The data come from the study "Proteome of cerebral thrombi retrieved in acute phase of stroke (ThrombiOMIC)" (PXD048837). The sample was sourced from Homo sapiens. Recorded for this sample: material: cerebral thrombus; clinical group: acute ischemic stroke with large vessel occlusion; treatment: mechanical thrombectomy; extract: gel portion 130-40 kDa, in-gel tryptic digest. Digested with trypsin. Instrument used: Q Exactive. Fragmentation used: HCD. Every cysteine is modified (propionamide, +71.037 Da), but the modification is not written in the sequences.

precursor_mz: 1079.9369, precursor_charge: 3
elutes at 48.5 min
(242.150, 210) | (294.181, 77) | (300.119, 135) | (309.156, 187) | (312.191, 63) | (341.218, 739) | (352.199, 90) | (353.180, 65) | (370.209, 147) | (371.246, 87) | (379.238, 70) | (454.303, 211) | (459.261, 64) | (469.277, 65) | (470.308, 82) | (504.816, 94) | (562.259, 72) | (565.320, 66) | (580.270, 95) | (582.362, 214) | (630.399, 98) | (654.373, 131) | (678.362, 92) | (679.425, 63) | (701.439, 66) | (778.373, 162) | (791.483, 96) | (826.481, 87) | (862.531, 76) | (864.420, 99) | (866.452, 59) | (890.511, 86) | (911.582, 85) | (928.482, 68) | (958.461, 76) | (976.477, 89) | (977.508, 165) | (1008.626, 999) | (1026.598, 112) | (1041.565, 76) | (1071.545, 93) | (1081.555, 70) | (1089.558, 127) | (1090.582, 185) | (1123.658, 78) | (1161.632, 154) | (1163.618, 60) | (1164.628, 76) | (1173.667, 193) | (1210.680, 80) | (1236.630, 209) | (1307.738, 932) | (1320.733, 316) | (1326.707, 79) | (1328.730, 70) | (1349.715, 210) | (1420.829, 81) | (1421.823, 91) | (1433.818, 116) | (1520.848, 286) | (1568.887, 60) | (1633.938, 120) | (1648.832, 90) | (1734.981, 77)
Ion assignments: 630.40 is y5+, 701.44 is y6+ +A, 911.58 is y8+ +PL, 1008.63 is y9+ +P, 504.82 is y9++, 1123.66 is y10+ +D, 1210.68 is y11+ +S, 1307.74 is y12+ +P, 654.37 is y12++, 1420.83 is y13+ +L, 1328.73 is y25++, 341.22 is b3+ +VIQ, 454.30 is b4+ +I, 582.36 is b5+ +Q, 679.43 is b6+ +P, 890.51 is b8+ +PN, 1161.63 is b11+ +PSS, 242.15 is int IQ, 294.18 is int PTL-H2O, 300.12 is int PSD, 309.16 is int PPN, 312.19 is int PTL, 370.21 is int QIQ, 379.24 is int PPLA, 459.26 is int PTLF, 580.27 is int PPNPSS, 1421.82 is y13+ isotope
Proposed sequence: VIQIQPPNPSSPTPTLFLPSDPPLAWLLAK
Chance of being right: 90%
Modifications: none | Mass error: +1.2 ppm | Matched intensity: 56% | Bonds covered: 14 of 29 | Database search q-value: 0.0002 | Neutral mass: 3236.789 Da | Residues the ladder does not order: V1-Q3, P7-N8, P9-S11, P12-F17, P23-L24, W26-K30